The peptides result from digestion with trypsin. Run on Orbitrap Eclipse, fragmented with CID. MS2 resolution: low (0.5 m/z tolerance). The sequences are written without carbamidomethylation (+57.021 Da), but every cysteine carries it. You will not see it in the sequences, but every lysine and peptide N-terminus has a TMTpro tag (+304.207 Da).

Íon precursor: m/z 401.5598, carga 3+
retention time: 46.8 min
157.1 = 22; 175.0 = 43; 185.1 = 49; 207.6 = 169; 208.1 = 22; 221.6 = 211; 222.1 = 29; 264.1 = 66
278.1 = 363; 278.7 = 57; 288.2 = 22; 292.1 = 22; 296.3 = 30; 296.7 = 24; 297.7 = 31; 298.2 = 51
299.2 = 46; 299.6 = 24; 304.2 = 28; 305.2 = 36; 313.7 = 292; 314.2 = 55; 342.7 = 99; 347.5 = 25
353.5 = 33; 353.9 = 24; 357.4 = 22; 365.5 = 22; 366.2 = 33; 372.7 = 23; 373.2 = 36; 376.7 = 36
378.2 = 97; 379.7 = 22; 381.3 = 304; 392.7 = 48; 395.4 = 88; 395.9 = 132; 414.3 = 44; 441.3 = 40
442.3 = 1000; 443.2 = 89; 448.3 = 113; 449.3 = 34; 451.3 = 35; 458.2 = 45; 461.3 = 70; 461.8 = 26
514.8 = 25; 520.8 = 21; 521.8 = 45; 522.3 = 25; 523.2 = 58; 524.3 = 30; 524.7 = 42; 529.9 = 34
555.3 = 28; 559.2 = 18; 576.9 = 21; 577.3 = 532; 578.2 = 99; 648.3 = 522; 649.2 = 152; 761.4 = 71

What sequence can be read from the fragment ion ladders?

The precursor sits at m/z 401.5598 with charge 3+, so the neutral mass is 1201.658 Da.

Reading the y ions from the C-terminus, with water plus a proton (19.018) as the start:
y1 175.0: +156.0 = R
y2 288.2: +113.2 = L/I
y3 448.3: +160.1 = C(+57.02)
y4 577.3: +129.0 = E
y5 648.3: +71.0 = A
y6 761.4: +113.1 = L/I
From the end of the y ladder to the whole peptide (MH+): 441.3 = H with the terminal +304.21

b ladder (N-terminus first), start = proton (1.007):
b1 442.3: +441.3 = H with the terminal +304.21
b2 555.3: +113.0 = L/I

This spectrum was matched to HLAECLR, which has a computed mass of 1201.656 Da. Note that the steps do not separate L from I.

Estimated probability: 0.99
Fragment matches: {"y1-H2O": 157.1, "y1": 175.0, "b1^2": 221.6, "b2^2": 278.1, "y2": 288.2, "b3^2": 313.7, "b4^2": 378.2, "y6^2": 381.3, "parent-H2O^3": 395.9, "a1": 414.3, "b1": 442.3, "b1 13C": 443.2, "y3": 448.3, "b5^2": 458.2, "b6^2": 514.8, "b2": 555.3, "y4-H2O": 559.2, "y4": 577.3, "y4 13C": 578.2, "y5": 648.3, "y5 13C": 649.2, "y6": 761.4}